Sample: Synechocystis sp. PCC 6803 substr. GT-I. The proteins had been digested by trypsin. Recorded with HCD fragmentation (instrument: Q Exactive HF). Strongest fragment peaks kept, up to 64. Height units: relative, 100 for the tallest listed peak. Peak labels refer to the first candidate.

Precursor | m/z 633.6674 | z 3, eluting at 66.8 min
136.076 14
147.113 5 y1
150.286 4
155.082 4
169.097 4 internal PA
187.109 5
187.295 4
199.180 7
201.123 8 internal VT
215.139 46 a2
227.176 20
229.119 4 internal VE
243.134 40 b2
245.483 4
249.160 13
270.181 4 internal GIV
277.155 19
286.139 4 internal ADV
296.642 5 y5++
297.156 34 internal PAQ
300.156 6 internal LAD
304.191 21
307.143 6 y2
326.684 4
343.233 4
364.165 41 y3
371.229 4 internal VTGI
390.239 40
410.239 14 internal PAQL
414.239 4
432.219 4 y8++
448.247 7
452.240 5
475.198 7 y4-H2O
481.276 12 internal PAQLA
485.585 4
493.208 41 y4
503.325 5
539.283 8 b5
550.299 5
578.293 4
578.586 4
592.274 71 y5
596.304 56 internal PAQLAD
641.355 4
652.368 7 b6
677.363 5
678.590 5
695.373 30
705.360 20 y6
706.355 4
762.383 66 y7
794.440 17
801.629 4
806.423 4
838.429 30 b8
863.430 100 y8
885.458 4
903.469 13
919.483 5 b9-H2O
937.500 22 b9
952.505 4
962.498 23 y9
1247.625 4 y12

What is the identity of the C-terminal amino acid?
K = lysine.

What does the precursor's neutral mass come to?
1897.980 Da, from (m/z − 1.00728) × 3.

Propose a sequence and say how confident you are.
LEPAQLADVVTGIVEGC[Carbamidomethyl]K, probability 99%